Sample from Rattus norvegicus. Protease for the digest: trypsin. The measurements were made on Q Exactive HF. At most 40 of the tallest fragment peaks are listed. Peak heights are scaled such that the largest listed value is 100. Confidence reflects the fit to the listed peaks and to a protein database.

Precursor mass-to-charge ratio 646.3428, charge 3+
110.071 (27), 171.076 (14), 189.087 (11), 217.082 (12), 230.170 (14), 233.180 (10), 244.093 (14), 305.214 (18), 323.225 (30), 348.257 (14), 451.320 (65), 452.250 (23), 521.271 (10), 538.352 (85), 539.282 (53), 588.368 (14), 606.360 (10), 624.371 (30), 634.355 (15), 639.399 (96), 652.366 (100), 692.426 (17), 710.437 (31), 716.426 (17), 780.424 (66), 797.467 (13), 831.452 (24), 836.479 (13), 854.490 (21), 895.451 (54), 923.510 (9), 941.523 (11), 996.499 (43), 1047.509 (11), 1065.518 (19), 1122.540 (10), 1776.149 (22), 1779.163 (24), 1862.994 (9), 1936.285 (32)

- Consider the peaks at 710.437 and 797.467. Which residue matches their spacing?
  A gap of 87.030 fits serine (S), residue mass 87.032.

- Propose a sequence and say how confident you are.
    [TMTpro]-M[Oxidation]SLQDTSGSATSK[TMTpro], probability 0.99

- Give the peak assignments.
  y1 (451.32), y2 (538.35), y3 (639.40), y4 (710.44), y5 (797.47), y6 (854.49), y7 (941.52), b1 (452.25), b2 (539.28), b3 (652.37), b4 (780.42), b5 (895.45), b6 (996.50), y4-H2O (692.43), y6-H2O (836.48), y7-H2O (923.51), b2-H2O (521.27), b3-CH4SO (588.37), b3-H2O (634.36), b4-CH4SO (716.43), b5-CH4SO (831.45), b7-H2O (1065.52), b8-H2O (1122.54), a3 (624.37), TS-H2O internal (171.08), TS internal (189.09), DT internal (217.08), QD internal (244.09), cleaved tag (305.21)

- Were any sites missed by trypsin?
  The peptide contains none.